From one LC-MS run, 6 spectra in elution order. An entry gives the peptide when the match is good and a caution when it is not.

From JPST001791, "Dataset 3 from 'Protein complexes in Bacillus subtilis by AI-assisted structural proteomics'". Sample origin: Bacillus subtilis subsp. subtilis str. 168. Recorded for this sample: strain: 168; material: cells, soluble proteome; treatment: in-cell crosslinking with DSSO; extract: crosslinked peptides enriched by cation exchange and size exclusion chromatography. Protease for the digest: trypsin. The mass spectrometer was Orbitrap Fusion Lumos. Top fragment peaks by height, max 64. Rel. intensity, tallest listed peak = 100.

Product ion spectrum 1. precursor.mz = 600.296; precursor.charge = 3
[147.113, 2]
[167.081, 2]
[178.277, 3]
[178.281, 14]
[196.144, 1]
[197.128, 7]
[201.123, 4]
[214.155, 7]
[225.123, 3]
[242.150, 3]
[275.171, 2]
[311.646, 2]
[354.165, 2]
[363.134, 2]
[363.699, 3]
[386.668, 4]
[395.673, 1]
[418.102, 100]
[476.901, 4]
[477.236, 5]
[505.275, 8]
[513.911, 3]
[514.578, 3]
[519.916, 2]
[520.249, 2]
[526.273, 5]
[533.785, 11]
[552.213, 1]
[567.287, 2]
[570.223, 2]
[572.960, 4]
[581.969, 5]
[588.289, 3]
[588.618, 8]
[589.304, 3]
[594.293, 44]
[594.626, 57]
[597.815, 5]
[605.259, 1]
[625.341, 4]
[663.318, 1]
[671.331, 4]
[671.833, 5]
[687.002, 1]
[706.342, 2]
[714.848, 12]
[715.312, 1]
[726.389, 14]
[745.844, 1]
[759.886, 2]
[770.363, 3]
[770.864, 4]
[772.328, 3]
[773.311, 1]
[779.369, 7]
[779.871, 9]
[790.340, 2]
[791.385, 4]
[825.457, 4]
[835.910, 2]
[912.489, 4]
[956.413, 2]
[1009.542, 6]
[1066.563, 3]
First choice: QLESM[+15.9949]QGPSVTVNHQK
Match confidence: high
Peak labels:
* 147.11 = y1
* 275.17 = y2
* 526.27 = y4
* 625.34 = y5
* 726.39 = y6
* 363.70 = y6++
* 825.46 = y7
* 912.49 = y8
* 1009.54 = y9
* 505.28 = y9++
* 1066.56 = y10
* 533.79 = y10++
* 597.82 = y11++
* 671.33 = y12++
* 714.85 = y13++
* 476.90 = y13+++
* 779.37 = y14++
* 519.92 = y14+++
* 835.91 = y15++
* 242.15 = b2
* 605.26 = b5
* 790.34 = b7
* 589.30 = y11-NH3++
* 770.36 = y14-H2O++
* 225.12 = b2-NH3
* 354.17 = b3-NH3
* 715.31 = b6-H2O
* 772.33 = b7-H2O
* 773.31 = b7-NH3
* 956.41 = b9-H2O
* 214.16 = a2
* 594.29 = p-H2O+++
* 594.63 = p-NH3+++
* 201.12 = internal VT
* 363.13 = internal SM[+15.9949]Q
* 477.24 = y13+++ isotope
* 520.25 = y14+++ isotope
* 671.83 = y12++ isotope
* 770.86 = y14-H2O++ isotope
* 779.87 = y14++ isotope

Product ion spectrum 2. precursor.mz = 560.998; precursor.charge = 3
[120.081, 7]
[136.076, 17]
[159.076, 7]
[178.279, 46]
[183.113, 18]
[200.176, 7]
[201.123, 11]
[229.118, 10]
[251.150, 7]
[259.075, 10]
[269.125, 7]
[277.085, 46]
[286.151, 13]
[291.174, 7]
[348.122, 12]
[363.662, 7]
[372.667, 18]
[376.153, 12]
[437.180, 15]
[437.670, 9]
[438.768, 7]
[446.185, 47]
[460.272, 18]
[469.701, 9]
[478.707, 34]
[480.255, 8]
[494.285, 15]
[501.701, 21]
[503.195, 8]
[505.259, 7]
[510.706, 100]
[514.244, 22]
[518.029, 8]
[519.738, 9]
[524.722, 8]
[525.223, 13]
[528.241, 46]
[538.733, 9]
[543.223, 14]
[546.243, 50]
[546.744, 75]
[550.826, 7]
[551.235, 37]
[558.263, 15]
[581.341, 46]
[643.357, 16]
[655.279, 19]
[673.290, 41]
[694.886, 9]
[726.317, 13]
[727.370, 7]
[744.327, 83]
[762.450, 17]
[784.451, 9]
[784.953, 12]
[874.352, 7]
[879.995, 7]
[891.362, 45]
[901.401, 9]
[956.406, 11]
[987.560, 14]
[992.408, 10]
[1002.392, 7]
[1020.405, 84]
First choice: LGLIHIDPQIPHTVK
Match confidence: fairly high
Peak labels:
* 581.34 = y5
* 291.17 = y5++
* 460.27 = y8++
* 784.45 = y14++
* 762.45 = b7
* 987.56 = b9
* 494.29 = b9++
* 550.83 = b10++
* 784.95 = y14++ isotope

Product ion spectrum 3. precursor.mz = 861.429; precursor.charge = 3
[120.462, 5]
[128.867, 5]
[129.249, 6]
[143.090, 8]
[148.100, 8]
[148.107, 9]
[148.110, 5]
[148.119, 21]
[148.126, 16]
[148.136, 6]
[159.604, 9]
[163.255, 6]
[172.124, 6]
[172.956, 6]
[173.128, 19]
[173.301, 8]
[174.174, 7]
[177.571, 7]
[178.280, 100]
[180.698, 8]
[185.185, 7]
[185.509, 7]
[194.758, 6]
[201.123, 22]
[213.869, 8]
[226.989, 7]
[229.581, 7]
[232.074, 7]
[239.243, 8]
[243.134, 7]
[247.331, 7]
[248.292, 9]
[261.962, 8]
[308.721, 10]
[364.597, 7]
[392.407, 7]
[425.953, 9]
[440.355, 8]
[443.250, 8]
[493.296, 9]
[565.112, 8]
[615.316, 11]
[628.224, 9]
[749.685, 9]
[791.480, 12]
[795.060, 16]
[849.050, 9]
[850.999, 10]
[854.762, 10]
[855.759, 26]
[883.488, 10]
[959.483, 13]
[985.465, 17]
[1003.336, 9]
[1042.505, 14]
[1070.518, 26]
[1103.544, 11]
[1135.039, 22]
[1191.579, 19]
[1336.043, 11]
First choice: SIIEGIM[+15.9949]LDVM[+15.9949]FELPSRDDIEK
Match confidence: low
Peak labels:
* 959.48 = y8
* 985.47 = y16++
* 1070.52 = y18++
* 1135.04 = y19++
* 1191.58 = y20++
* 201.12 = b2
* 443.25 = b4
* 173.13 = a2
* 855.76 = p-NH3+++

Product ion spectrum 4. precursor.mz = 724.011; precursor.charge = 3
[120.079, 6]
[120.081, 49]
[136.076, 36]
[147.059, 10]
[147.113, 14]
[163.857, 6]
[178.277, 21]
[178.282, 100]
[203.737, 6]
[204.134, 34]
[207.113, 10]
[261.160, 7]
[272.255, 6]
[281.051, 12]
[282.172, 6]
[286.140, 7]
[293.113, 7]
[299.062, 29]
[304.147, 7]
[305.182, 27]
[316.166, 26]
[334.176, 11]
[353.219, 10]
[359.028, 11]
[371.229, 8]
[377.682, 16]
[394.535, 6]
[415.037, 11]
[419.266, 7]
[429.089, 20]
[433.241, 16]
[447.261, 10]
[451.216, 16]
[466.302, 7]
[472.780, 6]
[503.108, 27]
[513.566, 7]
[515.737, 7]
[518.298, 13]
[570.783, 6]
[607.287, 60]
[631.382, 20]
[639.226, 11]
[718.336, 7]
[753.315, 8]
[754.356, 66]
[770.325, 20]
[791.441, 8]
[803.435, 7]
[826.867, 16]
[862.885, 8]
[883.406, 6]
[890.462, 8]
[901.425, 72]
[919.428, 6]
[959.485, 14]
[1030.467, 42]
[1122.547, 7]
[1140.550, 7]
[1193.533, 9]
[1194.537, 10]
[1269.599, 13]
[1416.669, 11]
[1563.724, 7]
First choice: FSVLALGDSSYEFFC[+71.0371]QTGK
Match confidence: fairly high
Peak labels:
* 147.11 = y1
* 204.13 = y2
* 305.18 = y3
* 433.24 = y4
* 607.29 = y5
* 304.15 = y5++
* 754.36 = y6
* 377.68 = y6++
* 901.43 = y7
* 451.22 = y7++
* 1030.47 = y8
* 515.74 = y8++
* 1193.53 = y9
* 770.33 = y13++
* 826.87 = y14++
* 334.18 = b3
* 447.26 = b4
* 518.30 = b5
* 631.38 = b6
* 803.44 = b8
* 890.46 = b9
* 1140.55 = b11
* 1269.60 = b12
* 1416.67 = b13
* 1563.72 = b14
* 883.41 = y7-H2O
* 316.17 = b3-H2O
* 959.49 = b10-H2O
* 1122.55 = b11-H2O
* 207.11 = a2
* 419.27 = a4
* 718.34 = p-NH3+++
* 286.14 = internal LGD
* 293.11 = internal YE
* 371.23 = internal SVLA
* 120.08 = Imm-F
* 136.08 = Imm-Y
* 1194.54 = y9 isotope

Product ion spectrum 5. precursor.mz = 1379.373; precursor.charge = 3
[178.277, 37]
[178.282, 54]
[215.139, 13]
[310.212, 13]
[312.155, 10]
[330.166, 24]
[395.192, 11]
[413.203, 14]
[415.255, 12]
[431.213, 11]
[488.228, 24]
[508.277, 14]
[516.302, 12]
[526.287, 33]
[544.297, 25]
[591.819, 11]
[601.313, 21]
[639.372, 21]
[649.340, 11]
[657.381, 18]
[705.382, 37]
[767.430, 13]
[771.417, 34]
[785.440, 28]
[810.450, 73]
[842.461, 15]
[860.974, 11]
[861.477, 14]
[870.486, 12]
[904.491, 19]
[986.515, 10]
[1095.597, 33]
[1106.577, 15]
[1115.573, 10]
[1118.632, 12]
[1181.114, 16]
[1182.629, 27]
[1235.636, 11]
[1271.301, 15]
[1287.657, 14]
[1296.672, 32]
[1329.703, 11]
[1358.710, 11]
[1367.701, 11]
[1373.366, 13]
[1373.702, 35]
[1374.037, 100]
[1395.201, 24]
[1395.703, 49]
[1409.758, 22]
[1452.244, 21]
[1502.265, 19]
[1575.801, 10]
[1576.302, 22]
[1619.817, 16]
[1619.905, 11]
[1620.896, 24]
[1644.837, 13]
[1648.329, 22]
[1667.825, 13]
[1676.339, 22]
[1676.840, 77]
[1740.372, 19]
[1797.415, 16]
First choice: LTLSELQGGSFTITNGGTFGSLM[+15.9949]STPILNSPQVGILGM[+15.9949]HK
Match confidence: high
Peak labels:
* 488.23 = y4
* 601.31 = y5
* 771.42 = y7
* 870.49 = y8
* 1095.60 = y10
* 1182.63 = y11
* 591.82 = y11++
* 1296.67 = y12
* 1409.76 = y13
* 705.38 = y13++
* 1619.91 = y15
* 810.45 = y15++
* 860.97 = y16++
* 904.49 = y17++
* 1106.58 = y21++
* 1287.66 = y25++
* 1395.20 = y27++
* 1502.27 = y29++
* 1575.80 = y30++
* 1676.34 = y33++
* 1740.37 = y34++
* 215.14 = b2
* 415.26 = b4
* 544.30 = b5
* 657.38 = b6
* 785.44 = b7
* 842.46 = b8
* 986.52 = b10
* 1619.82 = b16
* 1676.84 = b17
* 1118.63 = y11-CH4SO
* 1667.83 = y33-NH3++
* 310.21 = b3-H2O
* 526.29 = b5-H2O
* 639.37 = b6-H2O
* 767.43 = b7-H2O
* 1115.57 = b11-H2O
* 1329.70 = b13-H2O
* 516.30 = a5
* 1373.37 = p-H2O+++
* 1373.70 = p-NH3+++
* 312.16 = internal LSE-H2O
* 330.17 = internal LSE
* 431.21 = internal TLSE
* 861.48 = y16++ isotope
* 1374.04 = p-NH3+++ isotope
* 1395.70 = y27++ isotope
* 1576.30 = y30++ isotope

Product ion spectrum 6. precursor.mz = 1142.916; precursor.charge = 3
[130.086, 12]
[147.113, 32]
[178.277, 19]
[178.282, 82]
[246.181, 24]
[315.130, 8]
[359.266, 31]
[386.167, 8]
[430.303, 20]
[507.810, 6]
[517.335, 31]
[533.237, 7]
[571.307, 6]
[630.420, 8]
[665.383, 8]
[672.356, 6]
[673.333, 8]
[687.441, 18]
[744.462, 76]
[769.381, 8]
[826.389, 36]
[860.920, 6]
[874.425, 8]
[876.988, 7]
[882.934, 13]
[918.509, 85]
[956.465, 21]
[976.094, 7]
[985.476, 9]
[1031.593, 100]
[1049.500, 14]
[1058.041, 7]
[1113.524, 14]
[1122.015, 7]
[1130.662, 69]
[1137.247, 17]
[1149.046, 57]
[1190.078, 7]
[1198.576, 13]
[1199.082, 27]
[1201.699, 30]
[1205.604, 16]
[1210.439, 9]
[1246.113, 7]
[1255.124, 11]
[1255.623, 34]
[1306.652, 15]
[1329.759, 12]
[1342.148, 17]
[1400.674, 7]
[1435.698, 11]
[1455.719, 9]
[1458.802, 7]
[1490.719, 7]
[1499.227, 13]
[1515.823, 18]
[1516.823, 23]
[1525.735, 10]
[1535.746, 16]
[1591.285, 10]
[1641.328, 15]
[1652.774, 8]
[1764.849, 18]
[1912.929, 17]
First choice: AGVLETTFKEETETDLFGEQAVLC[+71.0371]GGLSALVK
Match confidence: fairly high
Peak labels:
* 147.11 = y1
* 246.18 = y2
* 359.27 = y3
* 430.30 = y4
* 517.34 = y5
* 630.42 = y6
* 687.44 = y7
* 744.46 = y8
* 918.51 = y9
* 1031.59 = y10
* 1130.66 = y11
* 1201.70 = y12
* 1329.76 = y13
* 665.38 = y13++
* 1458.80 = y14
* 1515.82 = y15
* 571.31 = b6
* 672.36 = b7
* 1205.60 = b11
* 1306.65 = b12
* 1435.70 = b13
* 826.39 = b15++
* 1764.85 = b16
* 882.93 = b16++
* 956.47 = b17++
* 1049.50 = b19++
* 1113.52 = b20++
* 1149.05 = b21++
* 1198.58 = b22++
* 1255.12 = b23++
* 1342.15 = b24++
* 1455.72 = b27++
* 1499.23 = b28++
* 1591.29 = b30++
* 130.09 = y1-NH3
* 1641.33 = y30-NH3++
* 874.43 = b16-NH3++
* 1190.08 = b22-NH3++
* 1246.11 = b23-H2O++
* 1490.72 = b28-NH3++
* 1525.74 = b29-H2O++
* 1137.25 = p-NH3+++
* 315.13 = internal GEQ
* 386.17 = internal GEQA
* 1199.08 = b22++ isotope
* 1516.82 = y15 isotope